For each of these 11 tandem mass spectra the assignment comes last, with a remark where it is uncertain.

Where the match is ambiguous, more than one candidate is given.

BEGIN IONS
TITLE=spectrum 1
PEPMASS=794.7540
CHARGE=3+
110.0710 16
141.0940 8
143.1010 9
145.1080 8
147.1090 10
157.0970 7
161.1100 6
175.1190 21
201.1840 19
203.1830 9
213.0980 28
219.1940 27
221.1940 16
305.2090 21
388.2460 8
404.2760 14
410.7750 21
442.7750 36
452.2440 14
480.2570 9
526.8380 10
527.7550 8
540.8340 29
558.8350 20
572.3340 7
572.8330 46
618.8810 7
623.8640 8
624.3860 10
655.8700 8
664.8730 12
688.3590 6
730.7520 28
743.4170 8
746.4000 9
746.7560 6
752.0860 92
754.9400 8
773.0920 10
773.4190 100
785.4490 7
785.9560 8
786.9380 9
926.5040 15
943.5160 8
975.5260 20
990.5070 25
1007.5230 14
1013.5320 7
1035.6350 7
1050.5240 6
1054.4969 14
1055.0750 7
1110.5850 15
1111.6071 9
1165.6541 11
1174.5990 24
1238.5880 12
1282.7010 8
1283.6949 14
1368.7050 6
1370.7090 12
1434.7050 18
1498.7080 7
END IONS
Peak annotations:
175.1190 → y1
1054.4969 → y8
527.7550 → y8 2+
1238.5880 → y10
1498.7080 → y12
452.2440 → b1
442.7750 → b2 2+
572.8330 → b4 2+
664.8730 → b6 2+
786.9380 → b8 2+
655.8700 → b6-H2O 2+
773.4190 → precursor-CH4SO 3+
305.2090 → cleaved tag
Proposed peptide: [+304.2054]-M[+15.9949]K[+304.2054]PYPSPFLLMM[+31.9898]DR
Probability correct: 0.20
Next best: [+304.2054]-M[+15.9949]K[+304.2054]PYPSPFLLM[+31.9898]MDR, probability 0.20
Measured neutral mass: 2381.240 Da

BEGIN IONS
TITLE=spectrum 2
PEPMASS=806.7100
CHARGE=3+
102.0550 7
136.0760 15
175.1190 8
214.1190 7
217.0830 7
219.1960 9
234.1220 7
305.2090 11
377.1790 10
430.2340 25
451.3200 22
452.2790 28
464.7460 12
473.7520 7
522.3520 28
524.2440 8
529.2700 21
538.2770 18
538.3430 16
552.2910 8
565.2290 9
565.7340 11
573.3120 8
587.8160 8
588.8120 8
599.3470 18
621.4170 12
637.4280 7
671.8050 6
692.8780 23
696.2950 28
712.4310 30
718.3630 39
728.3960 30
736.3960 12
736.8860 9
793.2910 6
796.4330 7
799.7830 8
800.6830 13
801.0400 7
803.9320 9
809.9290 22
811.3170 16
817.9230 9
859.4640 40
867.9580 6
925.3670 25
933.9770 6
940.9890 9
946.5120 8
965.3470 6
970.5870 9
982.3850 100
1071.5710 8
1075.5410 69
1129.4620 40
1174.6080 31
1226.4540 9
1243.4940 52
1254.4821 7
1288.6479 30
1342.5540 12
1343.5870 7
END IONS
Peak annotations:
175.1190 → y1
377.1790 → y3
524.2440 → y4
696.2950 → y6
811.3170 → y7
925.3670 → y8
982.3850 → y9
1129.4620 → y10
565.2290 → y10 2+
1243.4940 → y11
1342.5540 → y12
452.2790 → b1
599.3470 → b2
712.4310 → b3
859.4640 → b4
1075.5410 → b6
1174.6080 → b7
1288.6479 → b8
965.3470 → y9-NH3
1226.4540 → y11-NH3
800.6830 → precursor-NH3 3+
214.1190 → int(VN)
217.0830 → int(SE)
102.0550 → immonium E
305.2090 → cleaved tag
565.7340 → y10 2+ M+1
Proposed peptide: [+304.2054]-FFLM[+15.9949]SEVNFGNDGDFSDR selected as M+1
Probability correct: 0.99
Next best: none in contention
Mods: an iTRAQ 8-plex tag on the N-terminus and oxidation on M4
Elemental formula: C100[13C]7H153N26[15N]O35S
Matched intensity: 57%
From protein: methionine--tRNA ligase (PHATRDRAFT_29029, B7G4V2)
Residues: 379-396
Species: Phaeodactylum tricornutum
Measured neutral mass: 2417.108 Da (M+1 peak)

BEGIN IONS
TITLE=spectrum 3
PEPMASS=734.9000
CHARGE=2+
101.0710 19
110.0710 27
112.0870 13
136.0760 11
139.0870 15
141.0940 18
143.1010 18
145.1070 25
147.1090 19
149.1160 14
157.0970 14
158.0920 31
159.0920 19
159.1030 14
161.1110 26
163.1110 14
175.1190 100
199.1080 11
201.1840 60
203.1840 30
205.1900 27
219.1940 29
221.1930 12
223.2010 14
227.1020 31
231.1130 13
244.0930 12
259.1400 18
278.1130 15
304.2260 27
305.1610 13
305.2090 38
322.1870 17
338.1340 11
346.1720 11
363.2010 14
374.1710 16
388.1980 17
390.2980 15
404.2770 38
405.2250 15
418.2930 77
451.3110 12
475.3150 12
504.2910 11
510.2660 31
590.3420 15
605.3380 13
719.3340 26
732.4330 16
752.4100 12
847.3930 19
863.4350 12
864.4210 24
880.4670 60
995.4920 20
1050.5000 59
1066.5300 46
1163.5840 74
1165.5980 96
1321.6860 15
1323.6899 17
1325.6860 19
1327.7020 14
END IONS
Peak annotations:
175.1190 → y1
363.2010 → y3
510.2660 → y4
864.4210 → y7
1050.5000 → y8
418.2930 → b1
732.4330 → b3
158.0920 → y1-NH3
259.1400 → y2-NH3
346.1720 → y3-NH3
719.3340 → y6-NH3
847.3930 → y7-NH3
390.2980 → a1
374.1710 → int(PEF)
101.0710 → immonium Q
112.0870 → immonium R-NH3
159.0920 → immonium W
Proposed peptide: [+304.2054]-LWQPEFSTR selected as M+1
Probability correct: 0.99
Next best: none in contention
Mods: an iTRAQ 8-plex tag on the N-terminus
Elemental formula: C61[13C]7H102N17[15N]O18
Matched intensity: 32%
From protein: Carrier domain-containing protein (PTTT1_LOCUS24801, A0A8J9S718)
Residues: 777-785
Species: Phaeodactylum tricornutum
Measured neutral mass: 1467.785 Da (M+1 peak)

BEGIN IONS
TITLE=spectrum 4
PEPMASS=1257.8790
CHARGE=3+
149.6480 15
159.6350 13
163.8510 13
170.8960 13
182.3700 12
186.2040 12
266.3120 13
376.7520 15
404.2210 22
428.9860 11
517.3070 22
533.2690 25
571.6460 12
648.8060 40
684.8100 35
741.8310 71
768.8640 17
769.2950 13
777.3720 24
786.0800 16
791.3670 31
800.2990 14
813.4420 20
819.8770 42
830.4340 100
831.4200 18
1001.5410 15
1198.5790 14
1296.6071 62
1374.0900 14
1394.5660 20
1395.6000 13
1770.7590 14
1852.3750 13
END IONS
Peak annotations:
404.2210 → y4
517.3070 → y5
830.4340 → y8
813.4420 → b4
533.2690 → b6 2+
684.8100 → b9 2+
741.8310 → b10 2+
791.3670 → b11 2+
819.8770 → b12 2+
1296.6071 → y13-H3PO4
648.8060 → y13-H3PO4 2+
1770.7590 → y17-H3PO4
Proposed peptide: [+304.2054]-M[+15.9949]FTIHDMGDNVGYTSEEEPGNES[+79.9663]PSELTAGR selected as M+1
Probability correct: 0.90
Next best: none in contention
Mods: an iTRAQ 8-plex tag on the N-terminus, oxidation on M1 and phosphorylation on S23
Elemental formula: C147[13C]7H237N41[15N]O62PS2
Matched intensity: 60%
From protein: Uncharacterized protein (PTTT1_LOCUS7803, A0A8J9S126)
Residues: 588-618
Species: Phaeodactylum tricornutum
Measured neutral mass: 3770.615 Da (M+1 peak)

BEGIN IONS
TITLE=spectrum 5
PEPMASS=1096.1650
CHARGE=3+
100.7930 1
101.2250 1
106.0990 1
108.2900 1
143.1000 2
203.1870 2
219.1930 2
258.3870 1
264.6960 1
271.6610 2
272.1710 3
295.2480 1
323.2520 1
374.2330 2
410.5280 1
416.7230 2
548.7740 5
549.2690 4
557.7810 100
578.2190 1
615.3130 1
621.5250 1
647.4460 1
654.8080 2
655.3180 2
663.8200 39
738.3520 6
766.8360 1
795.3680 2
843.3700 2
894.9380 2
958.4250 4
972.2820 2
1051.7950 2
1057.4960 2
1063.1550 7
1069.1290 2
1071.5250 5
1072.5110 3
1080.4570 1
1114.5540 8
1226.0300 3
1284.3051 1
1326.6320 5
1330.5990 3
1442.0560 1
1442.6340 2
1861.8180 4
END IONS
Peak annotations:
272.1710 → y2
271.6610 → y4 2+
1114.5540 → y10
557.7810 → y10 2+
1326.6320 → y12
663.8200 → y12 2+
738.3520 → b5
795.3680 → b6
958.4250 → b7
1071.5250 → b8
1330.5990 → b11
548.7740 → y10-H2O 2+
549.2690 → y10-NH3 2+
654.8080 → y12-H2O 2+
1861.8180 → b16-H3PO4
1063.1550 → precursor-H3PO4 3+
Proposed peptide: [+304.2054]-SGSSDGYLGSDS[+79.9663]FSLDPDPSTGTERNPR selected as M+1
Probability correct: 0.65
Next best: [+304.2054]-SGSSDGYLGSDSFS[+79.9663]LDPDPSTGTERNPR selected as M+1, probability 0.20; [+304.2054]-SGSSDGYLGS[+79.9663]DSFSLDPDPSTGTERNPR selected as M+1, probability 0.05
From protein: Uncharacterized protein (PTTT1_LOCUS4424, A0A8J9RZS9)
Residues: 29-56
Species: Phaeodactylum tricornutum
Measured neutral mass: 3285.473 Da (M+1 peak)

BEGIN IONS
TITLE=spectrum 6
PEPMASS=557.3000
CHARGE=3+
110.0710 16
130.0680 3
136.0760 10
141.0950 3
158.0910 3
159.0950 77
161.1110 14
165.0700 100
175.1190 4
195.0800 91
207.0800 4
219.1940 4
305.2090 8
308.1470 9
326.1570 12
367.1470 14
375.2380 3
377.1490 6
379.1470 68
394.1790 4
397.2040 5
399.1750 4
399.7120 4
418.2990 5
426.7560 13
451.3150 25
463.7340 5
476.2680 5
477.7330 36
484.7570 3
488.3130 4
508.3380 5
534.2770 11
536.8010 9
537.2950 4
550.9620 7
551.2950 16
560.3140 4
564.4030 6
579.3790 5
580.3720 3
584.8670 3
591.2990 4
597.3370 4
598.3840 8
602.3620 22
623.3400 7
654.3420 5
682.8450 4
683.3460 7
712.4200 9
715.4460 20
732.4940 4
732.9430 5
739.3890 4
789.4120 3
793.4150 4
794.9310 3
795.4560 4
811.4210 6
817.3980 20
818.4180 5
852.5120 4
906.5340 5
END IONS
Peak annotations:
175.1190 → y1
375.2380 → y3
488.3130 → y4
602.3620 → y5
715.4460 → y6
852.5120 → y7
426.7560 → y7 2+
536.8010 → y9 2+
654.3420 → b3
817.3980 → b4
477.7330 → b5 2+
534.2770 → b6 2+
591.2990 → b7 2+
158.0910 → y1-NH3
682.8450 → b9-NH3 2+
739.3890 → b10-NH3 2+
789.4120 → a4
550.9620 → precursor-H2O 3+
551.2950 → precursor-NH3 3+
110.0710 → immonium H
136.0760 → immonium Y
683.3460 → b9-NH3 2+ M+1
Proposed peptide: [+304.2054]-YEGYHLNLSLR selected as M+1
Probability correct: 0.99
Next best: none in contention
Mods: an iTRAQ 8-plex tag on the N-terminus
Elemental formula: C69[13C]7H117N20[15N]O21
Matched intensity: 28%
From protein: NADH dehydrogenase subunit 11 (nad11-b, F1DGQ3)
Residues: 187-197
Species: Phaeodactylum tricornutum
Measured neutral mass: 1668.878 Da (M+1 peak)

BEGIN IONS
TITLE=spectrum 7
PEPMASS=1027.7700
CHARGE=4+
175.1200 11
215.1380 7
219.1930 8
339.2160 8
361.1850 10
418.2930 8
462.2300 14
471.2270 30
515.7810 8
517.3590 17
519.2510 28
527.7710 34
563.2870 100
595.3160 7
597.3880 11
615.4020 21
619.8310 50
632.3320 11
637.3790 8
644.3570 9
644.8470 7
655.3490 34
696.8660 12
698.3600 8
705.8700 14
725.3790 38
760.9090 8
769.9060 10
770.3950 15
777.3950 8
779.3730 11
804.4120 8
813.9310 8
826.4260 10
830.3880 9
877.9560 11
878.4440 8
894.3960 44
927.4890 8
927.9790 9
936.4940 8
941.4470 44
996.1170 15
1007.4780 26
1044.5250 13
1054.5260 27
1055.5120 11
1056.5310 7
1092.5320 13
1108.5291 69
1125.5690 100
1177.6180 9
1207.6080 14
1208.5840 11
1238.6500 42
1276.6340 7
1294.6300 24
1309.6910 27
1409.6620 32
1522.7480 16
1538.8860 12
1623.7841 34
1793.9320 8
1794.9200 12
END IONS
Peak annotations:
175.1200 → y1
361.1850 → y3
462.2300 → y4
519.2510 → y5
632.3320 → y6
779.3730 → y7
894.3960 → y8
1007.4780 → y9
1108.5291 → y10
1207.6080 → y11
1294.6300 → y12
1409.6620 → y13
1522.7480 → y14
1623.7841 → y15
878.4440 → y34 4+
698.3600 → b3
826.4260 → b4
941.4470 → b5
1054.5260 → b6
1125.5690 → b7
1238.6500 → b8
1309.6910 → b9
1044.5250 → y10-CH4SO
1276.6340 → y12-H2O
215.1380 → int(IT)
Proposed peptide: [+304.2054]-EYTQDIAIATGASFVAEELGITLDSVTIDM[+15.9949]LGTADR selected as M+1
Probability correct: 0.98
Next best: none in contention
Mods: an iTRAQ 8-plex tag on the N-terminus and oxidation on M30
Elemental formula: C171[13C]7H288N43[15N]O64S
Matched intensity: 51%
From protein: 60 kDa chaperonin (PTTT1_LOCUS29181, A0A8J9X3L6)
Residues: 150-185
Species: Phaeodactylum tricornutum
Measured neutral mass: 4107.051 Da (M+1 peak)

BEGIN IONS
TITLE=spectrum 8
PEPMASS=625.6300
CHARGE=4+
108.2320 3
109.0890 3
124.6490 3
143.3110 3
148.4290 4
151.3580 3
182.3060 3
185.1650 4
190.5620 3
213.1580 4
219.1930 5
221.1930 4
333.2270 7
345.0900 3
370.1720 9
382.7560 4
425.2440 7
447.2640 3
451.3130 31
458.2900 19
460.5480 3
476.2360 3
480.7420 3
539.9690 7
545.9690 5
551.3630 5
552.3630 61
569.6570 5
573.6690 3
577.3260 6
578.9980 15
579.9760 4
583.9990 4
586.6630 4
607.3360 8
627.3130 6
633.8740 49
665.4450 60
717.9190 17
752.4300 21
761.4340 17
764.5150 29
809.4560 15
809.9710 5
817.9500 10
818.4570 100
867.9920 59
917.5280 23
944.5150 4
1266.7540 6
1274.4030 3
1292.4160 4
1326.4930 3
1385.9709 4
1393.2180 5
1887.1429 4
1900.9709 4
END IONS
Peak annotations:
451.3130 → y1
552.3630 → y2
665.4450 → y3
333.2270 → y3 2+
764.5150 → y4
382.7560 → y4 2+
761.4340 → b5
577.3260 → b9 2+
1266.7540 → b10
633.8740 → b10 2+
717.9190 → b12 2+
818.4570 → b14 2+
867.9920 → b15 2+
917.5280 → b16 2+
752.4300 → b13-H2O 2+
809.4560 → b14-H2O 2+
185.1650 → int(VI-CO)
213.1580 → int(VI)
370.1720 → int(PASN)
Proposed peptide: [+304.2054]-VTGAQVHVGIPASNVVITK[+304.2054] selected as M+1
Probability correct: 0.99
Next best: none in contention
Mods: an iTRAQ 8-plex tag on the N-terminus and an iTRAQ 8-plex tag on K19
Elemental formula: C98[13C]14H192N30[15N]2O31
Matched intensity: 74%
From protein: KOW domain-containing protein (PTTT1_LOCUS48903, A0A8J9TMB3)
Residues: 89-107
Species: Phaeodactylum tricornutum
Measured neutral mass: 2498.491 Da (M+1 peak)

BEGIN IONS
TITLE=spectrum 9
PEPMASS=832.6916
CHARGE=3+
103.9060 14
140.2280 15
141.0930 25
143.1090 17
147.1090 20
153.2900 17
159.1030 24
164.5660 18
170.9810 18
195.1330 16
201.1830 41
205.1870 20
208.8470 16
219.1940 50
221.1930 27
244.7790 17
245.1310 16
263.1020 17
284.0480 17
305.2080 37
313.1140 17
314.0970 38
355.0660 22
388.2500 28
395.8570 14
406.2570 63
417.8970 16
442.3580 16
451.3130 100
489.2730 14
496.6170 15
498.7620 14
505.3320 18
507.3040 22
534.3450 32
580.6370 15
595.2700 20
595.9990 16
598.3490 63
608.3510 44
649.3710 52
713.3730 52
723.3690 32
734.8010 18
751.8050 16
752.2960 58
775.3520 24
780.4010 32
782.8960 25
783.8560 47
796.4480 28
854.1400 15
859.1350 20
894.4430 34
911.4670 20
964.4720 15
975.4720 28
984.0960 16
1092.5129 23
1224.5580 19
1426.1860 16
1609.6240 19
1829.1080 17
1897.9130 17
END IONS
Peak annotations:
451.3130 → y1
598.3490 → y2
713.3730 → y3
975.4720 → y5
406.2570 → b1
507.3040 → b2
608.3510 → b3
723.3690 → b4
780.4010 → b5
894.4430 → b6
796.4480 → y4-CH4SO
911.4670 → y5-CH4SO
1092.5129 → b8-H2O
305.2080 → cleaved tag
Proposed peptide: [+304.2054]-TTTN[+0.9840]GNSEDDT[+79.9663]DFDM[+15.9949]K[+304.2054]
Probability correct: 0.85
Next best: none in contention
Mods: an iTRAQ 8-plex tag on the N-terminus, deamidation on N4, phosphorylation on T11, oxidation on M15 and an iTRAQ 8-plex tag on K16
Elemental formula: C84[13C]14H155N24[15N]2O45PS
Matched intensity: 35%
From protein: amidophosphoribosyltransferase (PHATRDRAFT_50631, B7GER7)
Residues: 156-171
Species: Phaeodactylum tricornutum
Measured neutral mass: 2495.053 Da

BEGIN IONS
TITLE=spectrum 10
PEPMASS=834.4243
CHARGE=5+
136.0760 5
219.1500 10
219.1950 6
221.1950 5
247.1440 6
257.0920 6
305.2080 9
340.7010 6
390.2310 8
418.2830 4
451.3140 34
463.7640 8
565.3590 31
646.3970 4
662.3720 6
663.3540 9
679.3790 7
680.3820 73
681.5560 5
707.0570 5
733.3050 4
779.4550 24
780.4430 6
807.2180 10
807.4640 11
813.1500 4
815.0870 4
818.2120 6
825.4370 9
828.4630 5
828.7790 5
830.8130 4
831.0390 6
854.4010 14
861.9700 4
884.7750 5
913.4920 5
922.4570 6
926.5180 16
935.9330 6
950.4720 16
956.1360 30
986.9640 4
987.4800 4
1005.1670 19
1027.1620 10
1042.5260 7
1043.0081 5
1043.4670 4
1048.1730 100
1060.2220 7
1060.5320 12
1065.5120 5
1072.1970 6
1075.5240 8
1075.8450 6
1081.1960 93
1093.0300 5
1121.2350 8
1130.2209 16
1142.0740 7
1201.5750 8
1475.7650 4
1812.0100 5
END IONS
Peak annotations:
451.3140 → y1
565.3590 → y2
680.3820 → y3
340.7010 → y3 2+
779.4550 → y4
390.2310 → y4 2+
926.5180 → y5
463.7640 → y5 2+
679.3790 → b3
854.4010 → b12 2+
935.9330 → b13 2+
1043.0081 → b15 2+
1142.0740 → b17 2+
922.4570 → b21 3+
956.1360 → b22 3+
1005.1670 → b23 3+
1048.1730 → b24 3+
1081.1960 → b25 3+
1130.2209 → b26 3+
1201.5750 → b28 3+
662.3720 → y3-H2O
663.3540 → y3-NH3
830.8130 → precursor-NH3 5+
1042.5260 → precursor 4+
219.1500 → int(VF-CO)
247.1440 → int(VF)
136.0760 → immonium Y
Proposed peptide: [+304.2054]-QVM[+15.9949]C[+57.0215]ESDSVTHLYTLVVRPDNTFEVFVDNK[+304.2054] selected as M+1
Probability correct: 0.70
Next best: [+304.2054]-QVM[+15.9949]C[+57.0215]ESDSVTHLYTLVVRPDN[+0.9840]TFEVFVDNK[+304.2054], probability 0.20
From protein: Calreticulin (PHATRDRAFT_41172, B7GDH4)
Residues: 167-196
Species: Phaeodactylum tricornutum
Measured neutral mass: 4167.085 Da (M+1 peak)

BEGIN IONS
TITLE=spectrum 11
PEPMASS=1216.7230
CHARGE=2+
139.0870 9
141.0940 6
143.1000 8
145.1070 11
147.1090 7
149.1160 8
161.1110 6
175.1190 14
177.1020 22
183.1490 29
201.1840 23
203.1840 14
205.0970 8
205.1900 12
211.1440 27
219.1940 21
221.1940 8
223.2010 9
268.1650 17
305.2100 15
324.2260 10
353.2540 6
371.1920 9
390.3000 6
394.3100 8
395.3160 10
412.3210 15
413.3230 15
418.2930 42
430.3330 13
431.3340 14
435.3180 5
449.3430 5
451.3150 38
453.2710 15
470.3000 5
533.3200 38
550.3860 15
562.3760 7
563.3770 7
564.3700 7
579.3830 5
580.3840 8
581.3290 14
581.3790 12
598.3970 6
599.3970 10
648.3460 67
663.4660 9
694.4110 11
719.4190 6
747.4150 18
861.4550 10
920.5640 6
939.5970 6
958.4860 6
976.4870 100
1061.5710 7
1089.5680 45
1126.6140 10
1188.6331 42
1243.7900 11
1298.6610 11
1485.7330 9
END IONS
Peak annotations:
451.3150 → y1
550.3860 → y2
663.4660 → y3
920.5640 → y5
1243.7900 → y8
418.2930 → b1
533.3200 → b2
648.3460 → b3
747.4150 → b4
861.4550 → b5
976.4870 → b6
1089.5680 → b7
1188.6331 → b8
390.3000 → a1
719.4190 → a4
1061.5710 → a7
183.1490 → int(PL-CO)
211.1440 → int(PL)
324.2260 → int(PLL)
371.1920 → int(LEQ)
453.2710 → int(PLLE)
581.3290 → int(PLLEQ)
694.4110 → int(PLLEQL)
305.2100 → cleaved tag
Proposed peptide: [+304.2054]-IDDVNDIVPLLEQLVK[+304.2054] selected as M+1
Probability correct: 0.99
Next best: none in contention
Mods: an iTRAQ 8-plex tag on the N-terminus and an iTRAQ 8-plex tag on K16
Elemental formula: C96[13C]14H187N25[15N]2O33
Matched intensity: 59%
From protein: 60 kDa chaperonin (PTTT1_LOCUS29181, A0A8J9X3L6)
Residues: 90-105
Species: Phaeodactylum tricornutum
Measured neutral mass: 2431.431 Da (M+1 peak)

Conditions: The specimen is from Phaeodactylum tricornutum. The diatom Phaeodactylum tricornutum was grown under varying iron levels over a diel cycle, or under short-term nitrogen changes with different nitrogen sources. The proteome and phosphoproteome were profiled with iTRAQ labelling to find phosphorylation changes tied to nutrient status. enzyme=trypsin. The measurements were made on LTQ Orbitrap Velos.